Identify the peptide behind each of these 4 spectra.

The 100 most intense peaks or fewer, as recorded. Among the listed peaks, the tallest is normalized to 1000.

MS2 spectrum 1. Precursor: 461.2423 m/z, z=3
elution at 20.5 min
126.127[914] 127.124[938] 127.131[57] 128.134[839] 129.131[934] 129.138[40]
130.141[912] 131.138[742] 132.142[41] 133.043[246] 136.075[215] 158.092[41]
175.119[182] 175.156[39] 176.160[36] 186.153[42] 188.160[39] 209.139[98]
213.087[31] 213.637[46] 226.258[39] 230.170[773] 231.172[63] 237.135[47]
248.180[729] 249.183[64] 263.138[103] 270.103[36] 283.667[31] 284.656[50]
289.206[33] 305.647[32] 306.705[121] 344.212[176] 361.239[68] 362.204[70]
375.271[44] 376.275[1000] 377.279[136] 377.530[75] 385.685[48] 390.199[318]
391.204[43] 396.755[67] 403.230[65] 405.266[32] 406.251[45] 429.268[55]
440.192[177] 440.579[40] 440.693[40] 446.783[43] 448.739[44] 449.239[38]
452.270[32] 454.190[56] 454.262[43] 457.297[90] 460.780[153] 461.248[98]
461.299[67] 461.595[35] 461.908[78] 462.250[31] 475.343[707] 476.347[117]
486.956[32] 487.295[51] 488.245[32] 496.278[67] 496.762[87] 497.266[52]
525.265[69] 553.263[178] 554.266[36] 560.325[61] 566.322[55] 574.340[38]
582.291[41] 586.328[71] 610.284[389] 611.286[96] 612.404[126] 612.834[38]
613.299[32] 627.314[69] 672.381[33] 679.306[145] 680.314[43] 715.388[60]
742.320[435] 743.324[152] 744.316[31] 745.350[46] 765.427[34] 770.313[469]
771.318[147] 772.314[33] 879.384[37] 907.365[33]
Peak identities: y1 at 376.275, reporter ion at 127.124, reporter ion at 129.131, reporter ion at 126.127, reporter ion at 130.141, reporter ion at 128.134, cleaved tag at 230.170, reporter ion at 131.138, y2 at 475.343, b4 at 770.313, a4 at 742.320, b3 at 610.284, b1 at 390.199, imm. C(cam) at 133.043, imm. Y at 136.075, b2 at 553.263, a4 13C at 743.324, b4 13C at 771.318, y1 13C at 377.279, y3 at 612.404, y3++ at 306.705, y2 13C at 476.347, b3 13C at 611.286, y6++ at 496.762, a1 at 362.204, a2 at 525.265, cleaved tag 13C at 231.172, reporter ion at 127.131, b5++ at 454.190, y6++ 13C at 497.266, b1 13C at 391.204, reporter ion 13C at 132.142, a3 at 582.291, reporter ion at 129.138, a5 at 879.384, b2 13C at 554.266, b5 at 907.365, b4 13C2 at 772.314, y6-NH3++ at 488.245
First choice: [TMT6plex]-C[Carbamidomethyl]YGC[Carbamidomethyl]HVK[TMT6plex], probability 99%
Modifications: a TMT 6/10/11-plex tag on the N-terminus, carbamidomethylation on C1, carbamidomethylation on C4 and a TMT 6/10/11-plex tag on K7; Mass error: +0.2 ppm; Order not shown by the fragments: none

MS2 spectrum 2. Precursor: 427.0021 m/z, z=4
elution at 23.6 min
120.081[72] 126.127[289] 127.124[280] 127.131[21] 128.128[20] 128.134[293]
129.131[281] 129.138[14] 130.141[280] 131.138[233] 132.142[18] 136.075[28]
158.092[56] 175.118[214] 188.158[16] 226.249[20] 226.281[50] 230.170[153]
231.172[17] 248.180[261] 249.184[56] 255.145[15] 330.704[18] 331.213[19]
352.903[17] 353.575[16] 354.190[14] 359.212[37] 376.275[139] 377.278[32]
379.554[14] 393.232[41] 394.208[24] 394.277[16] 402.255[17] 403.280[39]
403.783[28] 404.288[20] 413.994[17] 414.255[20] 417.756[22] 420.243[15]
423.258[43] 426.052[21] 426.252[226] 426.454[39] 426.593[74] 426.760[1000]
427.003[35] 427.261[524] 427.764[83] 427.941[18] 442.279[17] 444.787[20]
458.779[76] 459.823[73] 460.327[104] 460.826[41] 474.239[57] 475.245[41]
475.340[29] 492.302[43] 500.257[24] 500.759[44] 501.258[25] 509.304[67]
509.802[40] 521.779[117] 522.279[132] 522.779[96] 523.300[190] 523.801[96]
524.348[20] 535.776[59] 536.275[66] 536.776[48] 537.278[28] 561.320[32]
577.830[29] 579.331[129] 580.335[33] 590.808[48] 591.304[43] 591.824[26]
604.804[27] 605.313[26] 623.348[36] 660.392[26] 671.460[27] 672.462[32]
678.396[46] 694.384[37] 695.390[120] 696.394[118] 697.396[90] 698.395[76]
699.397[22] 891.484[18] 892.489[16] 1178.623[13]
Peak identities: reporter ion at 128.134, reporter ion at 126.127, reporter ion at 129.131, reporter ion at 130.141, reporter ion at 127.124, reporter ion at 131.138, b5++ at 523.300, cleaved tag at 230.170, y1 at 376.275, b5++ 13C at 523.801, b4++ at 458.779, imm. F at 120.081, b3++ at 423.258, b1 at 359.212, precursor++++ at 427.003, y1 13C at 377.278, b6++ at 591.824, y3 at 660.392, reporter ion at 127.131, reporter ion at 128.128, b3-H2O++ at 414.255, a1 at 331.213, y3++ at 330.704, reporter ion 13C at 132.142, cleaved tag 13C at 231.172, reporter ion at 129.138
First choice: [TMT6plex]-EK[TMT6plex]EAEHFK[TMT6plex], probability 98%
Modifications: a TMT 6/10/11-plex tag on the N-terminus, a TMT 6/10/11-plex tag on K2 and a TMT 6/10/11-plex tag on K8; Mass error: -1.3 ppm; Order not shown by the fragments: K2-E3

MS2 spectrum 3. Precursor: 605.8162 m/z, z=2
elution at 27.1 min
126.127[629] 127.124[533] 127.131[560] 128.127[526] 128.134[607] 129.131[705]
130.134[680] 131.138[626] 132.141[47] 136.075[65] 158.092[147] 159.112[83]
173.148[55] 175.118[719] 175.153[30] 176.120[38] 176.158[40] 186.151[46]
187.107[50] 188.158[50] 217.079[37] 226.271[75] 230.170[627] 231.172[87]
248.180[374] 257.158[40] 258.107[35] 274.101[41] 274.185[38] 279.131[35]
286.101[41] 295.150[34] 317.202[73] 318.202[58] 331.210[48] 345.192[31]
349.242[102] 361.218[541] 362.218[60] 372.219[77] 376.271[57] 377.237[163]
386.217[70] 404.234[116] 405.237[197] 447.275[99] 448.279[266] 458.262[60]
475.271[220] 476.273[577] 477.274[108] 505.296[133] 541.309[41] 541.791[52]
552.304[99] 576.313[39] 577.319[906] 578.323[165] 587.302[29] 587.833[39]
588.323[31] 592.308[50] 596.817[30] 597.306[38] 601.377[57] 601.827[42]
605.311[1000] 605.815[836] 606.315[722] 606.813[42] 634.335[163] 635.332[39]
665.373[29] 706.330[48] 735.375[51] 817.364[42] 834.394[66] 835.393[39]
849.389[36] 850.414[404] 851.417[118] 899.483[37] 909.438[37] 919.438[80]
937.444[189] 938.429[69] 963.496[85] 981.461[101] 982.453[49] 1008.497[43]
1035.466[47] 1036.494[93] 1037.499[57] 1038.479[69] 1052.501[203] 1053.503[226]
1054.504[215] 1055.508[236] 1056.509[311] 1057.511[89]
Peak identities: precursor++ at 605.815, precursor++ 13C at 606.315, y1 at 175.118, reporter ion at 129.131, reporter ion at 130.134, reporter ion at 126.127, cleaved tag at 230.170, reporter ion at 131.138, reporter ion at 128.134, reporter ion at 127.131, y3 at 361.218, reporter ion at 127.124, reporter ion at 128.127, b5 at 850.414, b6 at 937.444, b3 at 634.335, b1 at 377.237, y1-NH3 at 158.092, b2 at 505.296, b5 13C at 851.417, a1 at 349.242, cleaved tag 13C at 231.172, b6-H2O at 919.438, y7 at 834.394, y6 at 706.330, reporter ion 13C at 132.141, y7-NH3 at 817.364, precursor++ 13C2 at 606.813, y2-NH3 at 257.158, y7 13C at 835.393, y2 at 274.185, y1 13C at 176.120, precursor-NH3++ at 597.306, precursor-H2O++ at 596.817
First choice: [TMT6plex]-FQETDSVR, probability 99%
Modifications: a TMT 6/10/11-plex tag on the N-terminus; Mass error: -1.2 ppm; Order not shown by the fragments: T4-D5

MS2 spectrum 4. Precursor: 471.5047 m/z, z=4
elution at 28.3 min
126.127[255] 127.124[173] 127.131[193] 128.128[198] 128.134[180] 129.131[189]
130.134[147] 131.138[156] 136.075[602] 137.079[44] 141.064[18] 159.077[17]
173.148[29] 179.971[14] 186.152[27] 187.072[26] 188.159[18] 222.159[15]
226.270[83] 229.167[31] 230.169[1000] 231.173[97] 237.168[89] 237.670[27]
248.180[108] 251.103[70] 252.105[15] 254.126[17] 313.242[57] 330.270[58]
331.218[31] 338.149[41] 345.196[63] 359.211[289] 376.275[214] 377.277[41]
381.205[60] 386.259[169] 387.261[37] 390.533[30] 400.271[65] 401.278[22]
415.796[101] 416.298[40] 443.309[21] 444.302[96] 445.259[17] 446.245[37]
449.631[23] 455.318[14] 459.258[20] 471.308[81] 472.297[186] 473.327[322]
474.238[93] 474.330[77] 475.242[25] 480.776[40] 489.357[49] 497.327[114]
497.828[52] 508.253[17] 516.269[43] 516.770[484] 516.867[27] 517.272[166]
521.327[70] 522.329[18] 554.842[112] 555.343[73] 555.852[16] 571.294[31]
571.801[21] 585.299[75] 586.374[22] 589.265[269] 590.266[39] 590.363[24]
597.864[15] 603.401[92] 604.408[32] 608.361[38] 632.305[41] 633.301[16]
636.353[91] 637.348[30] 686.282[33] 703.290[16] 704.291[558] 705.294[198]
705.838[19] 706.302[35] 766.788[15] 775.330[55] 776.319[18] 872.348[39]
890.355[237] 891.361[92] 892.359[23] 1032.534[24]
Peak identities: cleaved tag at 230.169, imm. Y at 136.075, b4 at 704.291, y2 at 473.327, b3 at 589.265, reporter ion at 126.127, b6 at 890.355, y1 at 376.275, b4 13C at 705.294, reporter ion at 128.128, reporter ion at 127.131, reporter ion at 129.131, reporter ion at 128.134, reporter ion at 127.124, reporter ion at 131.138, reporter ion at 130.134, y4++ at 497.327, y5++ at 554.842, y3++ at 415.796, cleaved tag 13C at 231.173, b2 at 474.238, b6 13C at 891.361, int. DYK[TMT6plex] at 636.353, y2++ at 237.168, y2 13C at 474.330, y5++ 13C at 555.343, int. YK[TMT6plex] at 521.327, b1 at 345.196, b5 at 775.330, y4++ 13C at 497.828, imm. Y 13C at 137.079, y1 13C at 377.277, y3++ 13C at 416.298, b6-H2O at 872.348, b3 13C at 590.266, a2 at 446.245, b4 13C2 at 706.302, b4-H2O at 686.282, y2++ 13C at 237.670, int. DA at 187.072, b2 13C at 475.242, y6++ at 590.363, b6 13C2 at 892.359, b8++ at 705.838, int. YK[TMT6plex] 13C at 522.329, int. DA-CO at 159.077, y2-H2O at 455.318
First choice: [TMT6plex]-DEDDADYK[TMT6plex]PK[TMT6plex], probability 99%
Modifications: a TMT 6/10/11-plex tag on the N-terminus, a TMT 6/10/11-plex tag on K8 and a TMT 6/10/11-plex tag on K10; Mass error: -1.7 ppm; Order not shown by the fragments: none

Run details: The sample originates from Homo sapiens. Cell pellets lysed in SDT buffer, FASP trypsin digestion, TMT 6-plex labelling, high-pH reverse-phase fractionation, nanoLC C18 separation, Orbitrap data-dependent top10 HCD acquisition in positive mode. Sample conditions: strain: SaOS-2; material: osteosarcoma cells; tmt mix: MST4 overexpression and empty vector control, three replicates each. The sample was digested using trypsin. Acquisition: HCD on Orbitrap Fusion.